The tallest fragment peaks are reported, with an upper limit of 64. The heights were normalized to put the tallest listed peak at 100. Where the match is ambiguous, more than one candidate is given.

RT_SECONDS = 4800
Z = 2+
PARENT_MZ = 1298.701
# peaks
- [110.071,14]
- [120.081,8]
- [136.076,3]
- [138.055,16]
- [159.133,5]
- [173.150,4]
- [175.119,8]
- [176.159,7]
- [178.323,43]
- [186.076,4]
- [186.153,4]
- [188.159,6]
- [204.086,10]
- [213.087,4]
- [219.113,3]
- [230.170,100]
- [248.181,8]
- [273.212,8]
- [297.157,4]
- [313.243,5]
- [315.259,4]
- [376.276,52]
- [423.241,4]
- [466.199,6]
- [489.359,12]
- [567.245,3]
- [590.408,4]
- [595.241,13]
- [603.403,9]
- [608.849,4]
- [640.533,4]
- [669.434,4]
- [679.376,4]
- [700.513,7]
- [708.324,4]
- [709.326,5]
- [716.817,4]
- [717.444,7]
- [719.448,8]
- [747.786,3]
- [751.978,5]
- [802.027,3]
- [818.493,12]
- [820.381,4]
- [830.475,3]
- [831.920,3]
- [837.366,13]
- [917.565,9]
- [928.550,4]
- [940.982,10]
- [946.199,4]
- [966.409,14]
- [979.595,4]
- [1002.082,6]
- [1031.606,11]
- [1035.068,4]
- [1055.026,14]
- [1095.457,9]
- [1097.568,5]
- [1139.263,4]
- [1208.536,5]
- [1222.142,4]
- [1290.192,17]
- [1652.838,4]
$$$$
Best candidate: [+229.1629]-C[+45.9877]SELEEELK[+229.1629]NVTNNLK[+229.1629]
Assignment confidence: 99%
Bonds covered: 14 of 15 | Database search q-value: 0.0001 | Observed mass: 2595.387 Da | Order taken from the database: C1-S2
Ion assignments: tag ion at 230.170, y1 at 376.276, b2 at 466.199, y2 at 489.359, a3 at 567.245, b3 at 595.241, y3 at 603.403, b4 at 708.324, y4 at 717.444, y5 at 818.493, b5 at 837.366, y6 at 917.565, b6 at 966.409, y7 at 1031.606, b7 at 1095.457, b8 at 1208.536, parent-NH3 2+ at 1290.192

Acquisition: Material from Mus musculus was analysed. Digested with trypsin. Note that the instrument was Orbitrap Fusion Lumos.